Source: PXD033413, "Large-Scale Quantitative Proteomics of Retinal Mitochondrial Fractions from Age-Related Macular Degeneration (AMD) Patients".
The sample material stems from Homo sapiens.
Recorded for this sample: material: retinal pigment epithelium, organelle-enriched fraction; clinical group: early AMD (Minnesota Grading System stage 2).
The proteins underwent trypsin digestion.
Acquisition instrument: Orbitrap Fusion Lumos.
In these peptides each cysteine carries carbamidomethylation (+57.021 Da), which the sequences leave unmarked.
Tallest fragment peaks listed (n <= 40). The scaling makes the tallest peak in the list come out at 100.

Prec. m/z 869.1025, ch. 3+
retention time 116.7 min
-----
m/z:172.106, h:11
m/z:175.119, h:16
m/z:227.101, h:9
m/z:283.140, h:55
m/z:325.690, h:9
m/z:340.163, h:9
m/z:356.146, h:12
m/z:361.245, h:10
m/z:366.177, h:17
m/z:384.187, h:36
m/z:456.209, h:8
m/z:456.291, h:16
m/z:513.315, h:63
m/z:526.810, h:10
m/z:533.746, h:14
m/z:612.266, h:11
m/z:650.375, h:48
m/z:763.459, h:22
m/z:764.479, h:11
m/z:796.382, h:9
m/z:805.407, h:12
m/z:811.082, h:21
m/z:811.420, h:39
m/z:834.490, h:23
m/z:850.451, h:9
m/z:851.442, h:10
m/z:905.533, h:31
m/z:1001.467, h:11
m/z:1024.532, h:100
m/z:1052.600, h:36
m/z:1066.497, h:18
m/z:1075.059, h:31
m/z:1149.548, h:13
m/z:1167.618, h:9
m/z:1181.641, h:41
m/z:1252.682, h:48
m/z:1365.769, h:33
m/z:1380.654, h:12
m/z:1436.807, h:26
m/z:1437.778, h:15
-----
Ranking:
#1 SSPGQTPEEGAQALAEFAALHGPALR, high, 99%
Modified residues: none | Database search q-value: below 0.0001 | Protein: Tubulin--tyrosine ligase-like protein 12 (TTLL12, Q14166) | Neutral mass: 2604.286 Da | Order not fixed by the main ion series: P3-Q5, P7-Q12, P23-L25
Marked peaks:
-----
m/z:172.106, h:11, id:unassigned
m/z:175.119, h:16, id:y1
m/z:227.101, h:9, id:unassigned
m/z:283.140, h:55, id:internal PGQ
m/z:325.690, h:9, id:y6 2+
m/z:340.163, h:9, id:unassigned
m/z:356.146, h:12, id:internal PEE
m/z:361.245, h:10, id:unassigned
m/z:366.177, h:17, id:unassigned
m/z:384.187, h:36, id:internal PGQT
m/z:456.209, h:8, id:internal QTPE
m/z:456.291, h:16, id:y4
m/z:513.315, h:63, id:y5
m/z:526.810, h:10, id:y10 2+
m/z:533.746, h:14, id:unassigned
m/z:612.266, h:11, id:internal PEEGAQ
m/z:650.375, h:48, id:y6
m/z:763.459, h:22, id:y7
m/z:764.479, h:11, id:unassigned
m/z:796.382, h:9, id:unassigned
m/z:805.407, h:12, id:unassigned
m/z:811.082, h:21, id:y24 3+
m/z:811.420, h:39, id:y24 3+ isotope
m/z:834.490, h:23, id:y8
m/z:850.451, h:9, id:unassigned
m/z:851.442, h:10, id:unassigned
m/z:905.533, h:31, id:y9
m/z:1001.467, h:11, id:unassigned
m/z:1024.532, h:100, id:y20 2+
m/z:1052.600, h:36, id:y10
m/z:1066.497, h:18, id:b22-H2O 2+
m/z:1075.059, h:31, id:y21 2+
m/z:1149.548, h:13, id:unassigned
m/z:1167.618, h:9, id:unassigned
m/z:1181.641, h:41, id:y11
m/z:1252.682, h:48, id:y12
m/z:1365.769, h:33, id:y13
m/z:1380.654, h:12, id:unassigned
m/z:1436.807, h:26, id:y14
m/z:1437.778, h:15, id:unassigned
-----